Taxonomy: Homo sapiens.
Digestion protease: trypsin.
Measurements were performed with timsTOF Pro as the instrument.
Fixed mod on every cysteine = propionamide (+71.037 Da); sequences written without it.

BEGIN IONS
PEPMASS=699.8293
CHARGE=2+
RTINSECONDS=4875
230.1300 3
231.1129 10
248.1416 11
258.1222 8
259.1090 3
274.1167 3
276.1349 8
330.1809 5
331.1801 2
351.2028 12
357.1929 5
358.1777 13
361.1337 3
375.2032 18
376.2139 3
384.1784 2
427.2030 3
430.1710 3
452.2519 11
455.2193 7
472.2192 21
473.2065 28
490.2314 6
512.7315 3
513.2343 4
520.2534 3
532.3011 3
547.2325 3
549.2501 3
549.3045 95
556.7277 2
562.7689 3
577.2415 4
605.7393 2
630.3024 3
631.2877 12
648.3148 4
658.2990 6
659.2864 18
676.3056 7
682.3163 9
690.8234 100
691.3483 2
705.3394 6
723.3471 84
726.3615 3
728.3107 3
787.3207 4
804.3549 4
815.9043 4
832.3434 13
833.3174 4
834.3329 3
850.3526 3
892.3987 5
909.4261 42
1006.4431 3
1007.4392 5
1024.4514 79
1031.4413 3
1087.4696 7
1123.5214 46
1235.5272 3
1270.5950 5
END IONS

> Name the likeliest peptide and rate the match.
QFVDWCPTGFK
Chance of being right: 0.99

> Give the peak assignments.
351.2028  y3
452.2519  y4
549.3045  y5
723.3471  y6
909.4261  y7
455.2193  y7²⁺
1024.4514  y8
512.7315  y8²⁺
1123.5214  y9
1270.5950  y10
276.1349  b2
375.2032  b3
490.2314  b4
676.3056  b5
850.3526  b6
705.3394  y6-H2O
892.3987  y7-NH3
1006.4431  y8-H2O
1007.4392  y8-NH3
258.1222  b2-H2O
259.1090  b2-NH3
357.1929  b3-H2O
358.1777  b3-NH3
472.2192  b4-H2O
473.2065  b4-NH3
658.2990  b5-H2O
659.2864  b5-NH3
832.3434  b6-H2O
833.3174  b6-NH3
1031.4413  b8-NH3
1087.4696  b9-H2O
1235.5272  b10-NH3
248.1416  a2
648.3148  a5
690.8234  precursor-H2O²⁺
361.1337  WC internal

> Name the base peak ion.
At m/z 690.8234: precursor-H2O²⁺, corresponding to the whole peptide after loss of water.

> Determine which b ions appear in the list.
b2, b3, b4, b5 and b6.